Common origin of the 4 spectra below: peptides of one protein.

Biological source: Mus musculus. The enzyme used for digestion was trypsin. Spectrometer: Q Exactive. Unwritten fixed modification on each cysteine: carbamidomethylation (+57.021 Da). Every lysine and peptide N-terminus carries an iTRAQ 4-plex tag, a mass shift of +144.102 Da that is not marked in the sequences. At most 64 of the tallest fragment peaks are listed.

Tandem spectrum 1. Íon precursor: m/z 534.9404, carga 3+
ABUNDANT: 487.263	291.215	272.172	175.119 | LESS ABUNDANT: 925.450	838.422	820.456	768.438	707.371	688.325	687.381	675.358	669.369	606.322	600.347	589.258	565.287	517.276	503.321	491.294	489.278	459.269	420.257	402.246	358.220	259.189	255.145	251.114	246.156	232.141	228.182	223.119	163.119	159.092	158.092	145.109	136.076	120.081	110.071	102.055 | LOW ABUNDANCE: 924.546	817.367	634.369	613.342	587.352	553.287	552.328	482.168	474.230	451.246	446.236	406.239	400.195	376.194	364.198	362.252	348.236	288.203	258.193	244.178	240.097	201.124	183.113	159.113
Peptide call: VNEISVEVDSDPR
Est. probability: 0.99
Fragment assignments:
mz,ion
175.12,y1
272.17,y2
474.23,y4
589.26,y5
688.33,y6
817.37,y7
244.18,b1
358.22,b2
487.26,b3
600.35,b4
687.38,b5
158.09,y1-17
255.15,y2-17
669.37,b5-18
768.44,b6-18
459.27,a3
102.06,imm E
145.11,cleaved tag

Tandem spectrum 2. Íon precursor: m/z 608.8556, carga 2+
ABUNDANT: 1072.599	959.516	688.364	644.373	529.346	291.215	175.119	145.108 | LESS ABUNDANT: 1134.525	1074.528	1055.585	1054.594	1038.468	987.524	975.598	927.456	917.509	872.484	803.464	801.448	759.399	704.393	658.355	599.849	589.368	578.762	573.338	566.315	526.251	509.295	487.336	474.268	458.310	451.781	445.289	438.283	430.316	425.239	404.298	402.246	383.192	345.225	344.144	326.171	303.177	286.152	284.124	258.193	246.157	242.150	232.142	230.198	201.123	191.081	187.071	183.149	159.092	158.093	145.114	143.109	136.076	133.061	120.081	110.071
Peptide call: LSLDDLLQR
Est. probability: 0.99
Fragment assignments:
mz,ion
175.12,y1
303.18,y2
529.35,y4
644.37,y5
759.40,y6
872.48,y7
959.52,y8
258.19,b1
345.23,b2
458.31,b3
573.34,b4
688.36,b5
801.45,b6
158.09,y1-17
286.15,y2-17
230.20,a1
430.32,a3
599.85,precursor-18^2
201.12,int(SL)
242.15,int(LQ)
344.14,int(LDD)
145.11,cleaved tag

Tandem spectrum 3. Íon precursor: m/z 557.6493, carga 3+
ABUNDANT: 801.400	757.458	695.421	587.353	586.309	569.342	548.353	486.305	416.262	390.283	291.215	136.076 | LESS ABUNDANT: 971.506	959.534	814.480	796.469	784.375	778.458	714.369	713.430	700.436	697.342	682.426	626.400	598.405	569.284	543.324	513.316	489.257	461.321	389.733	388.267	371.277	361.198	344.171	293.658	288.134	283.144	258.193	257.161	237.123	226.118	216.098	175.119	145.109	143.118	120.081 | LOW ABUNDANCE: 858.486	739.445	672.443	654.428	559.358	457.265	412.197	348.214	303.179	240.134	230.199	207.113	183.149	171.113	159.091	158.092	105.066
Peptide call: LLDTIGISQPQWR
Est. probability: 0.99
Fragment assignments:
mz,ion
175.12,y1
361.20,y2
489.26,y3
586.31,y4
293.66,y4^2
714.37,y5
801.40,y6
971.51,y8
258.19,b1
371.28,b2
486.31,b3
587.35,b4
700.44,b5
757.46,b6
158.09,y1-17
344.17,y2-17
569.28,y4-17
697.34,y5-17
784.38,y6-17
569.34,b4-18
682.43,b5-18
739.45,b6-18
230.20,a1
559.36,a4
672.44,a5
143.12,int(IG-28)
171.11,int(IG)
216.10,int(SQ)
226.12,int(QP)
412.20,int(PQW)
159.09,imm W
145.11,cleaved tag

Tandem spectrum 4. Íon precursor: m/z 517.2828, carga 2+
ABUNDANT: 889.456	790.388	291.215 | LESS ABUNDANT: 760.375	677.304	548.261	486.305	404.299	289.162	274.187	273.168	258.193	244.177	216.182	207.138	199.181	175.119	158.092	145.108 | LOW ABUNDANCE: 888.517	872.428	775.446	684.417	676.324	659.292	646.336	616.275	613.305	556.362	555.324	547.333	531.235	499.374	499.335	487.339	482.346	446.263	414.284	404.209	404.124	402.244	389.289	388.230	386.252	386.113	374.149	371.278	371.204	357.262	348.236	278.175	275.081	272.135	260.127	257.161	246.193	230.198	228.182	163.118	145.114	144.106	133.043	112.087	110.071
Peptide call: VIECNVR
Est. probability: 0.99
Fragment assignments:
mz,ion
175.12,y1
274.19,y2
388.23,y3
548.26,y4
677.30,y5
790.39,y6
244.18,b1
357.26,b2
486.31,b3
646.34,b4
760.38,b5
158.09,y1-17
257.16,y2-17
371.20,y3-17
531.24,y4-17
659.29,y5-18
216.18,a1
374.15,int(CNV)
386.11,int(ECN-18)
404.12,int(ECN)
112.09,imm R-17
133.04,imm C(cam)
145.11,cleaved tag

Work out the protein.
Multifunctional protein CAD (Cad, B2RQC6).